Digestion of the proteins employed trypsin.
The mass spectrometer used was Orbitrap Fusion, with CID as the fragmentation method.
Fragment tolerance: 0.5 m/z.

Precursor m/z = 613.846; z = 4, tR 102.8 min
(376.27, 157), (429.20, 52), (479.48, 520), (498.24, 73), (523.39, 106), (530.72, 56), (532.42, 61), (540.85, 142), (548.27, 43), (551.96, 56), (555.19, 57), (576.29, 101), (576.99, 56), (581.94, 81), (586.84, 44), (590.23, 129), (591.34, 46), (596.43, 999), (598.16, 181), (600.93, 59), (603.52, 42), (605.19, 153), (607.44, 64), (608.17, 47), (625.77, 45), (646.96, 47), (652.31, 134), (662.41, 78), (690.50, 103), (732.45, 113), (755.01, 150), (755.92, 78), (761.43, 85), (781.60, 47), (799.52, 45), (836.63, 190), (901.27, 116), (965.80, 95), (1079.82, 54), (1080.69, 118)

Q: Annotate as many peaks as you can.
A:
376.27,y1
523.39,y2
652.31,y3
479.48,b5++
576.29,b7++
690.50,b9++
755.01,b10++
836.63,b11++
901.27,b12++
965.80,b13++

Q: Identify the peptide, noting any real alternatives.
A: {"(tmt)-GTVIK(tmt)PPVEEYEEM(ox)K(tmt)": "very strong, 99%"}

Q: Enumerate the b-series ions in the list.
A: b5, b7, b9, b10, b11, b12 and b13.

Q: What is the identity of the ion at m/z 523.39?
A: The ion y2 accounts for m/z 523.39: the last 2 residues (MK), charge 1+.

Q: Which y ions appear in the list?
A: y1, y2 and y3.

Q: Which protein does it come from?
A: Ankycorbin (RAI14, Q9P0K7), residues 566 to 580.